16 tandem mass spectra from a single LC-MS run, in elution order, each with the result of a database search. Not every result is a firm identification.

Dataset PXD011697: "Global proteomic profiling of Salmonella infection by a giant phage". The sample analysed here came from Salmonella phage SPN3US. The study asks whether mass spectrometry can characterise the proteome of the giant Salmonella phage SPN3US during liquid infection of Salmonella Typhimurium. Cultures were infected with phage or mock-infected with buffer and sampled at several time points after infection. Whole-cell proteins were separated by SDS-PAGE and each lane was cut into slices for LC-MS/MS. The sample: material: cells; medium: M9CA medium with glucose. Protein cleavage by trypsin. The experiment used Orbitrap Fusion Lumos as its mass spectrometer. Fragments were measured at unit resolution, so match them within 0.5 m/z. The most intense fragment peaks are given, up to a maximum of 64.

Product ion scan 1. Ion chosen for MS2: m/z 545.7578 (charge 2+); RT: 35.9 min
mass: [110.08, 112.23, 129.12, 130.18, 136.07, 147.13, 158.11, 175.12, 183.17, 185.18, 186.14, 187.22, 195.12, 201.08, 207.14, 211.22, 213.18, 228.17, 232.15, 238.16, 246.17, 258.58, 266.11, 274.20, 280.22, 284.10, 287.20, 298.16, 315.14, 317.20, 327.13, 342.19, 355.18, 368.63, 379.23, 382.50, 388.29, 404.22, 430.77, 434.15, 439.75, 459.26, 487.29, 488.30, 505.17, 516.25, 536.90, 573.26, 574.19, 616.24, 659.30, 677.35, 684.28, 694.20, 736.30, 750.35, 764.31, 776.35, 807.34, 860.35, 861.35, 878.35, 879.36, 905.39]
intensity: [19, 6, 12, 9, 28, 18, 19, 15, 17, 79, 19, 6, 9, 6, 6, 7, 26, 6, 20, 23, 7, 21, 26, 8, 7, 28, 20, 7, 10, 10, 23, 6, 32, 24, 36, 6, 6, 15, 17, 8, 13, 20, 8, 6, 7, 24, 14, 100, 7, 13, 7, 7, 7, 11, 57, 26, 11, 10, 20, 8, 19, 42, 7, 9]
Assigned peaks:
175.12: y1
232.15: y2
379.23: y3
516.25: y4
573.26: y5
287.20: y5²⁺
736.30: y6
368.63: y6²⁺
807.34: y7
404.22: y7²⁺
878.35: y8
439.75: y8²⁺
213.18: b2
284.10: b3
355.18: b4
158.11: y1-NH3
861.35: y8-NH3
195.12: b2-H2O
266.11: b3-H2O
694.20: b7-H2O
185.18: a2
327.13: a4
684.28: a7
536.90: parent-H2O²⁺
110.08: immonium H
136.07: immonium Y
574.19: y5 isotope
879.36: y8 isotope
Proposed sequence: [-18.0106]-ETAAYGHFGR
Confidence: very likely

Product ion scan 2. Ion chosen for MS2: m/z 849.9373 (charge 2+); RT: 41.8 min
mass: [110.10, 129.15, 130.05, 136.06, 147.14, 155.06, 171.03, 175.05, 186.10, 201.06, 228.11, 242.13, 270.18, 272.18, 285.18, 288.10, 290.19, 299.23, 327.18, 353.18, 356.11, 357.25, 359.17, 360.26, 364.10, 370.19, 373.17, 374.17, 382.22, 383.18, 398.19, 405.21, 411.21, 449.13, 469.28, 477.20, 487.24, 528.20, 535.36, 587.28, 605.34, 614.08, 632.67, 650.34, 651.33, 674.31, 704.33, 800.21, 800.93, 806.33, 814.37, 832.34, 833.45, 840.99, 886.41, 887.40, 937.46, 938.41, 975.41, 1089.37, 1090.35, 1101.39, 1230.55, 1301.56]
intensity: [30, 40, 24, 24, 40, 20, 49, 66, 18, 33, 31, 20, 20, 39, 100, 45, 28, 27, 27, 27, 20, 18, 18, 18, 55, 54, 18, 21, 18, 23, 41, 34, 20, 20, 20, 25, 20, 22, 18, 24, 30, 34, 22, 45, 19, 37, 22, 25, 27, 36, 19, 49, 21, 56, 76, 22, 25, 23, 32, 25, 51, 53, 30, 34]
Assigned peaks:
147.14: y1
290.19: y2
674.31: y5
886.41: y7
1101.39: y9
1230.55: y10
1301.56: y11
171.03: b2
285.18: b3
398.19: b4
469.28: b5
129.15: y1-H2O
370.19: a4
840.99: parent-H2O²⁺
887.40: y7 isotope
Proposed sequence: VANLAESQPDREVE[+14.0157]K
Confidence: very likely

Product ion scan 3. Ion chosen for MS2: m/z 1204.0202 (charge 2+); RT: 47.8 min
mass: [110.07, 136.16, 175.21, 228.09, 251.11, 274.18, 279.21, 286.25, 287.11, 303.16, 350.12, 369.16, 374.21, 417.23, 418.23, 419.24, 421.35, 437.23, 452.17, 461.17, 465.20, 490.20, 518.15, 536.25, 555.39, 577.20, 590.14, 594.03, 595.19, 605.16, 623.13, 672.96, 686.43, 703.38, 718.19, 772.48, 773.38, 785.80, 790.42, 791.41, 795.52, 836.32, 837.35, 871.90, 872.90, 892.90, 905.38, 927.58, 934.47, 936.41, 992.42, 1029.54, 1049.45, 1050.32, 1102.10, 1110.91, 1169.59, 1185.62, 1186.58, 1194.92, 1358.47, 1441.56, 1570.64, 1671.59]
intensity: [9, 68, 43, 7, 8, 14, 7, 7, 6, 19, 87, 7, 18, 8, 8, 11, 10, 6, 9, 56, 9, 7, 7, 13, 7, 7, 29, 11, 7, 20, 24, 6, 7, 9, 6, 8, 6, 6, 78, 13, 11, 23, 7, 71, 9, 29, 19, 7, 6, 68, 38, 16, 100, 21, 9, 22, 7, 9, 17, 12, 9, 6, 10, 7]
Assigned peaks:
175.21: y1
303.16: y2
374.21: y3
461.17: y4
590.14: y5
703.38: y6
790.42: y7
905.38: y8
992.42: y9
1049.45: y10
1186.58: y11
594.03: y11²⁺
672.96: y13²⁺
1441.56: y14
1570.64: y15
785.80: y15²⁺
1671.59: y16
836.32: y16²⁺
892.90: y17²⁺
936.41: y18²⁺
1029.54: y20²⁺
1110.91: y21²⁺
350.12: b3
421.35: b4
536.25: b5
623.13: b6
837.35: b8
1358.47: b13
286.25: y2-NH3
686.43: y6-NH3
772.48: y7-H2O
1169.59: y11-NH3
927.58: y18-H2O²⁺
1102.10: y21-H2O²⁺
518.15: b5-H2O
605.16: b6-H2O
718.19: b7-H2O
1194.92: parent-H2O²⁺
110.07: immonium H
136.16: immonium Y
791.41: y7 isotope
1050.32: y10 isotope
Proposed sequence: ADYADSLTEN[-17.0265]GTHGSDSLESAQR
Confidence: likely

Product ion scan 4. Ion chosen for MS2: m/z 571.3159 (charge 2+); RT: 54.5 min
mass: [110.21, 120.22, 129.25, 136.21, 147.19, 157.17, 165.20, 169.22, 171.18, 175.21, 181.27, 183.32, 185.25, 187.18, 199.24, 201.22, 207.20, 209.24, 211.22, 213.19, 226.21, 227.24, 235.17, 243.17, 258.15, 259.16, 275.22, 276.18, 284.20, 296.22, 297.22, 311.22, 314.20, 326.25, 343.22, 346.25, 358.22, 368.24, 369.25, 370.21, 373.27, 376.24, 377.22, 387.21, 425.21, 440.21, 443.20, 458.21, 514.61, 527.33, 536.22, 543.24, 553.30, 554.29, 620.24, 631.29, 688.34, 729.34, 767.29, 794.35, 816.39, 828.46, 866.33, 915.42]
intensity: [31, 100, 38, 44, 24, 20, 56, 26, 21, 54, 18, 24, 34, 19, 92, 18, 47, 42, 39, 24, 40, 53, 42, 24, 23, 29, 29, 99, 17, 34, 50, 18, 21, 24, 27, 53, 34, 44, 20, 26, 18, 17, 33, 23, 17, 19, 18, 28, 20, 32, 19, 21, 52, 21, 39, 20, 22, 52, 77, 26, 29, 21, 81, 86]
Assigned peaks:
175.21: y1
343.22: y3
527.33: y5
729.34: y7
828.46: y8
915.42: y9
458.21: y9²⁺
227.24: b2
314.20: b3
157.17: y1-H2O
326.25: y3-NH3
209.24: b2-H2O
296.22: b3-H2O
199.24: a2
Proposed sequence: [+42.0106]-ALSVSDALPAR
Confidence: likely

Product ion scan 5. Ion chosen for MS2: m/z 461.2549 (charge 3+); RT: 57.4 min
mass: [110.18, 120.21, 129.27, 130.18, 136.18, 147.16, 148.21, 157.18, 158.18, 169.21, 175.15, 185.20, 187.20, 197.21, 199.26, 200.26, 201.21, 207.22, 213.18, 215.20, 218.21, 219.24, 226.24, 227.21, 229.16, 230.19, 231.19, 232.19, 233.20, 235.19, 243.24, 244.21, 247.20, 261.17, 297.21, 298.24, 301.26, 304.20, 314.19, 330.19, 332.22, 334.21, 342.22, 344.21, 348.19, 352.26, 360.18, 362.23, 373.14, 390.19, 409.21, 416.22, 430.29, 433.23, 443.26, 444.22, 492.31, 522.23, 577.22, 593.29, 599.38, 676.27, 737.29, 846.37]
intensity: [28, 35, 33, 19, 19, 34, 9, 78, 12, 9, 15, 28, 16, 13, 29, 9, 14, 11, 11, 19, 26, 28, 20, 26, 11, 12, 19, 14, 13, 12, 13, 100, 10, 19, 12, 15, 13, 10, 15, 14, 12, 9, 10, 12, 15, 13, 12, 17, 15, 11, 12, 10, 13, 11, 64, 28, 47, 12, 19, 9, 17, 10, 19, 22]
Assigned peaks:
147.16: y1
244.21: y2
373.14: y3
430.29: y4
577.22: y5
492.31: y9²⁺
599.38: y11²⁺
185.20: b2
593.29: b6
297.21: b6²⁺
226.24: y2-H2O
227.21: y2-NH3
157.18: a2
110.18: immonium H
120.21: immonium F
Proposed sequence: ALAE[+14.0157]HGIVFGEPK
Confidence: very likely

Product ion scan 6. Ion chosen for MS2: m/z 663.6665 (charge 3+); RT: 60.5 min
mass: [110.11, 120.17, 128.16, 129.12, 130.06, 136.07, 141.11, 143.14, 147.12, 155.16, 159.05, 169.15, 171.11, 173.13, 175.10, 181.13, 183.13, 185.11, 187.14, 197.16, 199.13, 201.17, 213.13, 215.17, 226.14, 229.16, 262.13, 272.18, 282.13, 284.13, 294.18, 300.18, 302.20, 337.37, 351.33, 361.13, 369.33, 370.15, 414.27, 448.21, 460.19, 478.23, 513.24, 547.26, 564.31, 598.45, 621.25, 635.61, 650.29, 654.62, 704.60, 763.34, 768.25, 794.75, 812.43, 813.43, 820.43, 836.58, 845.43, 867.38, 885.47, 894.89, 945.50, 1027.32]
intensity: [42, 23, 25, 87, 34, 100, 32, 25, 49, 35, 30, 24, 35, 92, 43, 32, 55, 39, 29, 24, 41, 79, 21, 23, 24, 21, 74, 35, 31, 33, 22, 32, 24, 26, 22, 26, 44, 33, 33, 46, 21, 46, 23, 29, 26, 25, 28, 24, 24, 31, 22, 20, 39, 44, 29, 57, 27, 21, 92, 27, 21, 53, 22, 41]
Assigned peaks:
147.12: y1
262.13: y2
361.13: y3
448.21: y4
547.26: y5
794.75: y15²⁺
845.43: y16²⁺
564.31: y16³⁺
894.89: y17²⁺
945.50: y18²⁺
201.17: b2
300.18: b3
129.12: y1-H2O
598.45: b7-H2O
173.13: a2
272.18: a3
836.58: y16-H2O²⁺ or y7-NH3
136.07: immonium Y
Proposed sequence: VTVTGGTGKDGYYE[+14.0157]VSVDK
Confidence: likely

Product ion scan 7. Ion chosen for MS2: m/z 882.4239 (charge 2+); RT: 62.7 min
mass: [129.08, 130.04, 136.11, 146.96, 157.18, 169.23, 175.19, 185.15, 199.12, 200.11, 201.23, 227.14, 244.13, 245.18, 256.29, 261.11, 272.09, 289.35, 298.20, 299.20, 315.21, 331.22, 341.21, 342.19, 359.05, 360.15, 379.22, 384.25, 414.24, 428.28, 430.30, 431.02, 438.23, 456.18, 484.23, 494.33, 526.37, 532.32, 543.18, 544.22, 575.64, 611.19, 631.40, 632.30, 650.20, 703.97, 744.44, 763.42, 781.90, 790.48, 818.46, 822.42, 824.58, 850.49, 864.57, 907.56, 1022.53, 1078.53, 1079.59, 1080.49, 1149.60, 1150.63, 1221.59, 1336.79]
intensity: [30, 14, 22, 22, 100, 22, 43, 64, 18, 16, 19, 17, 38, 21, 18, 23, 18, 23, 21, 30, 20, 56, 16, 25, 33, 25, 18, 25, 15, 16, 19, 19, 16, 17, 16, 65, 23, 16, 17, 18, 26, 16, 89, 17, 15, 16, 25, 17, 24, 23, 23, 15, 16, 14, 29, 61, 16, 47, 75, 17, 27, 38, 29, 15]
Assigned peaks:
175.19: y1
331.22: y3
494.33: y4
631.40: y5
744.44: y6
907.56: y7
1022.53: y8
1079.59: y9
1150.63: y10
1221.59: y11
1336.79: y12
790.48: y14²⁺
185.15: b2
299.20: b3
428.28: b4
543.18: b5
256.29: y2-H2O
526.37: b5-NH3
157.18: a2 or y1-H2O
136.11: immonium Y
632.30: y5 isotope
1080.49: y9 isotope
Proposed sequence: AINEDAAGN[+0.9840]YIHYGVR
Confidence: near certain

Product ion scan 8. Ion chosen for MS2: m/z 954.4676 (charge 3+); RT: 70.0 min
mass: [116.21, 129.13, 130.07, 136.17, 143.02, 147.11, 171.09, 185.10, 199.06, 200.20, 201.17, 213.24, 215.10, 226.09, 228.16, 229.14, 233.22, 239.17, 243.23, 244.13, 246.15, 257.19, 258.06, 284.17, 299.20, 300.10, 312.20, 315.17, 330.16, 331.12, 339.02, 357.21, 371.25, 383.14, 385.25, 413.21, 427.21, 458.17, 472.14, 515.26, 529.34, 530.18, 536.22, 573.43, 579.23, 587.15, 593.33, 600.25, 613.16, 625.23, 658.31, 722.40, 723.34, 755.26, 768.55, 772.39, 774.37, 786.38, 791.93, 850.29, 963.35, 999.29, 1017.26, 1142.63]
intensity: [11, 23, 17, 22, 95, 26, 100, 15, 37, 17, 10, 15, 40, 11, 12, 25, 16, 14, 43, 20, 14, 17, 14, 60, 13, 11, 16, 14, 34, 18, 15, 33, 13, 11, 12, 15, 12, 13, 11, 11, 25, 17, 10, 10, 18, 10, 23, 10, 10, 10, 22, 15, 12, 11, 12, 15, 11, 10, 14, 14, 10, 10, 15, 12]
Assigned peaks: none
Proposed sequence: unassigned

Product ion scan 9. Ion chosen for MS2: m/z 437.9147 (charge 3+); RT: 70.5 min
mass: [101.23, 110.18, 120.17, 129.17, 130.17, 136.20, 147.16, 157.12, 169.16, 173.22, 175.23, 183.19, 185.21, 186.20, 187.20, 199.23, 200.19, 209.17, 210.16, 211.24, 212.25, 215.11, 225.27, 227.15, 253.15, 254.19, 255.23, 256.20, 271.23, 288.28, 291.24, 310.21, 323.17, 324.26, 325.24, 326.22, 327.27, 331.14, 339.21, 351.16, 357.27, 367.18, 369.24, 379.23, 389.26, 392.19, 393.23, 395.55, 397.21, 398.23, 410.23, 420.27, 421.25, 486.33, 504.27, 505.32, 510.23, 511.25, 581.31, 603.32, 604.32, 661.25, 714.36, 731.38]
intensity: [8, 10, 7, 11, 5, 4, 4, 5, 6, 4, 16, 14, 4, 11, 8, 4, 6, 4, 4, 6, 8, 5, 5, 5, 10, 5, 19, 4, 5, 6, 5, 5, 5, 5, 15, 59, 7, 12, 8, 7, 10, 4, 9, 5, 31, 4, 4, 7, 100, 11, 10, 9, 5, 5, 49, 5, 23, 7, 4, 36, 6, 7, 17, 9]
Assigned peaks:
175.23: y1
288.28: y2
389.26: y3
504.27: y4
603.32: y5
731.38: y6
255.23: b2
326.22: b3
397.21: b4
510.23: b5
581.31: b6
157.12: y1-H2O
714.36: y6-NH3
357.27: y6-H2O²⁺
379.23: b4-H2O
227.15: a2
369.24: a4
398.23: b4 isotope
505.32: y4 isotope
511.25: b5 isotope
604.32: y5 isotope
Proposed sequence: [+26.0157]-IDAALAQVDTLR
Confidence: very likely

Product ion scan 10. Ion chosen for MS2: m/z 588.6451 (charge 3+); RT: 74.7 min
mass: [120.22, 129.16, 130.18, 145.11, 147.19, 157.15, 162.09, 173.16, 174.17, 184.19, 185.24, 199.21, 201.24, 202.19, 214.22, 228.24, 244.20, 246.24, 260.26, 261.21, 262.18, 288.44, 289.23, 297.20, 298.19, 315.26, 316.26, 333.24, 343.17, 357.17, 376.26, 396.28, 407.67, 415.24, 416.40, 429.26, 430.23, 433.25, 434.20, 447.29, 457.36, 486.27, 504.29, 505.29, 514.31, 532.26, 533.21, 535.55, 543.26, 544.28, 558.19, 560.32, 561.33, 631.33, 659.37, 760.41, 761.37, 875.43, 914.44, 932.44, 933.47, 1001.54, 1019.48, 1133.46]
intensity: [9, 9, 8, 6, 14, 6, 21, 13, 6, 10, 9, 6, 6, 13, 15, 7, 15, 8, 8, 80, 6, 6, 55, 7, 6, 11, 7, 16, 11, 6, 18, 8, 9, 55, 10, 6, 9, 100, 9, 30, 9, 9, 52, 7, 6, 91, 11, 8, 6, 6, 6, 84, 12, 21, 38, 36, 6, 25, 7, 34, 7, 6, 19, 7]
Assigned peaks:
147.19: y1
246.24: y2
333.24: y3
447.29: y4
560.32: y5
659.37: y6
760.41: y7
875.43: y8
932.44: y9
1019.48: y10
1133.46: y11
289.23: b2
145.11: b2²⁺
376.26: b3
433.25: b4
532.26: b5
631.33: b6
129.16: y1-H2O
228.24: y2-H2O
315.26: y3-H2O
430.23: y4-NH3
543.26: y5-NH3
914.44: y9-H2O
1001.54: y10-H2O
415.24: b4-H2O
514.31: b5-H2O
407.67: b8-H2O²⁺
544.28: b11-H2O²⁺
261.21: a2
504.29: a5
416.40: b4-H2O isotope
434.20: b4 isotope
533.21: b5 isotope
561.33: y5 isotope
761.37: y7 isotope
933.47: y9 isotope
Proposed sequence: [+26.0157]-VYSGVVNSGDTVLNSVK
Confidence: very likely

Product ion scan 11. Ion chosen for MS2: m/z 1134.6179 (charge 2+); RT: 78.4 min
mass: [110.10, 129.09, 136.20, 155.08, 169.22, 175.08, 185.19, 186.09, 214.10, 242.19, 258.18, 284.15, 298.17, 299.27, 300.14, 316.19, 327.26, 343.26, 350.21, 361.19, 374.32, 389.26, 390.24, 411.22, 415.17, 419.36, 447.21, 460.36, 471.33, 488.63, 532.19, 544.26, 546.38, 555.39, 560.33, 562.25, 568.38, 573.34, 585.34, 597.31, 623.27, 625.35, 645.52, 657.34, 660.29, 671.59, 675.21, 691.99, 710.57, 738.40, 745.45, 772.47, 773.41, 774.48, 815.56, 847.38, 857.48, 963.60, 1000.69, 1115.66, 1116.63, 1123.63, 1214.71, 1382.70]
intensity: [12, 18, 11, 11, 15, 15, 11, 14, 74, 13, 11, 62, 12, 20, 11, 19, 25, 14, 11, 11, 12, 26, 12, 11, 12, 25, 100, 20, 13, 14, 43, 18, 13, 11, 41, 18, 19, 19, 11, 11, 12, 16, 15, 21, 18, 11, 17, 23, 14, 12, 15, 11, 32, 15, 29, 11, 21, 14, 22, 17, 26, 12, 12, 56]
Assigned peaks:
645.52: y5
815.56: y7
1000.69: y8
1115.66: y9
1214.71: y10
1382.70: y12
691.99: y12²⁺
214.10: b3
327.26: b4
773.41: b8
129.09: y1-H2O
242.19: y2-H2O
186.09: a3
299.27: a4
745.45: a8
136.20: immonium Y
774.48: b8 isotope
Proposed sequence: GGVIPGEYIPAVDK[+57.0215]GIQEQLK
Confidence: toss-up

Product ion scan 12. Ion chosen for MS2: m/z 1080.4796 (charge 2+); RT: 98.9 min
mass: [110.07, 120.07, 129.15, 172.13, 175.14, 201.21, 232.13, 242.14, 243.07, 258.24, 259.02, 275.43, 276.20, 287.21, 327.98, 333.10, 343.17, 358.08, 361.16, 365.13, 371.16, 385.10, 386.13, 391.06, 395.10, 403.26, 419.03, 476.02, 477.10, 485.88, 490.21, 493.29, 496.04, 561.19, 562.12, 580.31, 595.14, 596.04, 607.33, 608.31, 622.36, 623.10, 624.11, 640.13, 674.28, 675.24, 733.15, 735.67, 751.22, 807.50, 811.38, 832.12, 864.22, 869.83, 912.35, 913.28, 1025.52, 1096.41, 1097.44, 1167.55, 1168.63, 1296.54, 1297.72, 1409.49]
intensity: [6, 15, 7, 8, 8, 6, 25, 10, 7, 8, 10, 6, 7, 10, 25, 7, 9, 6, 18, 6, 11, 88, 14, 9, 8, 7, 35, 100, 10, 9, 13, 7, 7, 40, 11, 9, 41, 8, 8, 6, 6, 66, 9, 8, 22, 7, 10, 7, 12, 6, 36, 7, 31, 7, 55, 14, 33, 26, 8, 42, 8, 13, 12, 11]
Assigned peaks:
175.14: y1
232.13: y2
361.16: y3
490.21: y4
561.19: y5
674.28: y6
811.38: y7
912.35: y8
1025.52: y9
1096.41: y10
1167.55: y11
1296.54: y12
259.02: b2
419.03: b3
476.02: b4
623.10: b5
751.22: b6
864.22: b7
343.17: y3-H2O
733.15: b6-H2O
391.06: a3
595.14: a5
110.07: immonium H
120.07: immonium F
477.10: b4 isotope
562.12: y5 isotope
624.11: b5 isotope
675.24: y6 isotope
913.28: y8 isotope
1097.44: y10 isotope
1168.63: y11 isotope
1297.72: y12 isotope
Proposed sequence: C[+39.9949]DC[+57.0215]GFQLEAALTHIAEEGR
Confidence: likely

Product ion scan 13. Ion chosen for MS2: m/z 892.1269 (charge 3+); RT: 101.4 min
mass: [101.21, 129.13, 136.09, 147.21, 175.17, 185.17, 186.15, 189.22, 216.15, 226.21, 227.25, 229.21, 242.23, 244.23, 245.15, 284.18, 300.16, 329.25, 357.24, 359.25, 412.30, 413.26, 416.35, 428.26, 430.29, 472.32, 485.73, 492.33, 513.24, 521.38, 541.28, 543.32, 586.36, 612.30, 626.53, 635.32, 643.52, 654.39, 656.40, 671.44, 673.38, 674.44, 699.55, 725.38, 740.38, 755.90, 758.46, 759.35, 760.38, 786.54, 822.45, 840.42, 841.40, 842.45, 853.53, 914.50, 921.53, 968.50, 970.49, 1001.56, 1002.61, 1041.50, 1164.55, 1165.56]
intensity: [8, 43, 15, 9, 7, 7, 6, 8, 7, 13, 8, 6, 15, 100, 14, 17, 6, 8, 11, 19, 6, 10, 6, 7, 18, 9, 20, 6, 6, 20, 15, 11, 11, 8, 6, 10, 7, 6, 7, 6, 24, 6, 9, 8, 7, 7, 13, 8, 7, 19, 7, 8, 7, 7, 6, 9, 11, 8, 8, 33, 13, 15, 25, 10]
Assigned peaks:
147.21: y1
244.23: y2
359.25: y3
472.32: y4
586.36: y5
673.38: y6
786.54: y7
914.50: y8
1001.56: y9
1164.55: y10
189.22: b2
430.29: b4
357.24: b7²⁺
842.45: b8
970.49: b9
485.73: b9²⁺
1041.50: b10
521.38: b10²⁺
635.32: b12²⁺
699.55: b13²⁺
755.90: b14²⁺
129.13: y1-H2O
226.21: y2-H2O
284.18: b3-H2O
412.30: b4-H2O
413.26: b4-NH3
626.53: b12-H2O²⁺
136.09: immonium Y
674.44: y6 isotope
1002.61: y9 isotope
1165.56: y10 isotope
Proposed sequence: STLKPEGQ[+0.9840]QALDQLYSQLSNLDPK
Confidence: toss-up
Other possibilities: STLKPEGQQ[+0.9840]ALDQLYSQLSNLDPK [toss-up]
Same sequence; the site is what is uncertain.

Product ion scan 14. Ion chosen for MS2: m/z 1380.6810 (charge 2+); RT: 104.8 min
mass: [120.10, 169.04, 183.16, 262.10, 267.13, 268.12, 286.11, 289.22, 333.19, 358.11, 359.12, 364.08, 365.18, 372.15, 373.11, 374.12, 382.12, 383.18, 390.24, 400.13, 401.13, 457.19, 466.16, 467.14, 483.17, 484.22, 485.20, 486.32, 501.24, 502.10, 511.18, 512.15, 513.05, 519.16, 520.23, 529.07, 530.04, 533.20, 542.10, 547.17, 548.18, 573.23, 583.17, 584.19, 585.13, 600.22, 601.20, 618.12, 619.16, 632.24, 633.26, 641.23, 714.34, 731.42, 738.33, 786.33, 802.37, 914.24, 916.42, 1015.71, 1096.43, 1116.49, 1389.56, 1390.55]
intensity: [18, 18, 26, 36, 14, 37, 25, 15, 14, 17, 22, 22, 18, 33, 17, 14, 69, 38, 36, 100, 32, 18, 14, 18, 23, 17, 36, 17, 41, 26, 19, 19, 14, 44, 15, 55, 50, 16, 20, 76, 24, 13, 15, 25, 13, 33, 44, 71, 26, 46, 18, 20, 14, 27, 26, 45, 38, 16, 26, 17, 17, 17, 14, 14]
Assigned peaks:
289.22: y3
390.24: y4
519.16: y5
632.24: y6
802.37: y8
916.42: y9
1116.49: y11
1389.56: y14
1015.71: y20²⁺
286.11: b2
400.13: b3
547.17: b4
618.12: b5
268.12: b2-H2O
382.12: b3-H2O
529.07: b4-H2O
600.22: b5-H2O
601.20: b5-NH3
372.15: a3
714.34: b6-NH3 or y7-NH3
731.42: y7 or b6
120.10: immonium F
401.13: b3 isotope
520.23: y5 isotope
548.18: b4 isotope
619.16: b5 isotope
633.26: y6 isotope
1390.55: y14 isotope
Proposed sequence: [+42.0106]-ENNFALPAVNC[+57.0215]VGTDSINAVLETAAK
Confidence: likely

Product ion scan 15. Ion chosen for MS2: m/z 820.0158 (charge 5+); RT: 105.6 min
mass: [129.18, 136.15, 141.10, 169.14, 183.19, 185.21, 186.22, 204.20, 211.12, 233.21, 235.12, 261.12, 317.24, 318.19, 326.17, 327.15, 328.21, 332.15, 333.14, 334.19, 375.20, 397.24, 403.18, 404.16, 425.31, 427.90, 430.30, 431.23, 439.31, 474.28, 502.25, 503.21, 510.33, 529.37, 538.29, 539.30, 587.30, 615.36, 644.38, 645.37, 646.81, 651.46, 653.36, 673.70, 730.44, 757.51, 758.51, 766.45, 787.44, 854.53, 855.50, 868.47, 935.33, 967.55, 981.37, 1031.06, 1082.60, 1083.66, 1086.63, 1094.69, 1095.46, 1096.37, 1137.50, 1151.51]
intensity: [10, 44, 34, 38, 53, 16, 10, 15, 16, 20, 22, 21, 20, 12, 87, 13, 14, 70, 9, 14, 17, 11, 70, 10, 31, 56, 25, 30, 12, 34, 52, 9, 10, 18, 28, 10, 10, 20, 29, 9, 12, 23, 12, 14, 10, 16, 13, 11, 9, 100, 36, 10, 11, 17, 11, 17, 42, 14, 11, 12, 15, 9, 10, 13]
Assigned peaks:
204.20: y2
317.24: y3
430.30: y4
529.37: y5
644.38: y6
757.51: y7
854.53: y8
427.90: y8²⁺
1082.60: y10
169.14: b2
332.15: b3
403.18: b4
502.25: b5
615.36: b6
787.44: b8
141.10: a2
375.20: a4
474.28: a5
136.15: immonium Y
404.16: b4 isotope
503.21: b5 isotope
645.37: y6 isotope
855.50: y8 isotope
1083.66: y10 isotope
Proposed sequence: APYAVIGDATEEQHLSLHDNHFDNQPIDLPLDVLLGK picked at isotope +1
Confidence: toss-up
Other possibilities: APYAVIGDATEEQHLSLHDNHFDN[+0.9840]QPIDLPLDVLLGK [long shot]; APYAVIGDATEEQHLSLHDN[+0.9840]HFDNQPIDLPLDVLLGK [long shot]; APYAVIGDATEEQ[+0.9840]HLSLHDNHFDNQPIDLPLDVLLGK [long shot]

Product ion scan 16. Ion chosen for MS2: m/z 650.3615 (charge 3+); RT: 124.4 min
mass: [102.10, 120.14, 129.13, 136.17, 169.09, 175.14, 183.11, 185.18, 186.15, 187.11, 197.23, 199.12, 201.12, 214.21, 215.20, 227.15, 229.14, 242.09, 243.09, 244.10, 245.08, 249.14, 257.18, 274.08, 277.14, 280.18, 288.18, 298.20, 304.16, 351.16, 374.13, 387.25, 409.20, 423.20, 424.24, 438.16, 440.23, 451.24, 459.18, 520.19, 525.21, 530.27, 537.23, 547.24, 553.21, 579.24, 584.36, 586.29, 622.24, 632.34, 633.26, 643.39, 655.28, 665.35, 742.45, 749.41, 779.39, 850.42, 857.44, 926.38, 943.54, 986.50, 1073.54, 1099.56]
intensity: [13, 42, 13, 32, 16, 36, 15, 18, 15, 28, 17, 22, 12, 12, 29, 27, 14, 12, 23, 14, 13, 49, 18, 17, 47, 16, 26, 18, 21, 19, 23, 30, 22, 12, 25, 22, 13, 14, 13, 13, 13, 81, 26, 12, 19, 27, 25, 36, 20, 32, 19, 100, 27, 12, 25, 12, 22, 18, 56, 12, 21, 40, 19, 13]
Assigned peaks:
175.14: y1
274.08: y2
387.25: y3
530.27: y4
643.39: y5
742.45: y6
857.44: y7
986.50: y8
1099.56: y9
277.14: b2
424.24: b3
553.21: b4
749.41: b6
850.42: b7
547.24: b9²⁺
257.18: y2-NH3
632.34: b5-H2O
249.14: a2
525.21: a4
120.14: immonium F
136.17: immonium Y
Proposed sequence: LYFEPVTLEDVLE[+14.0157]IVR
Confidence: very likely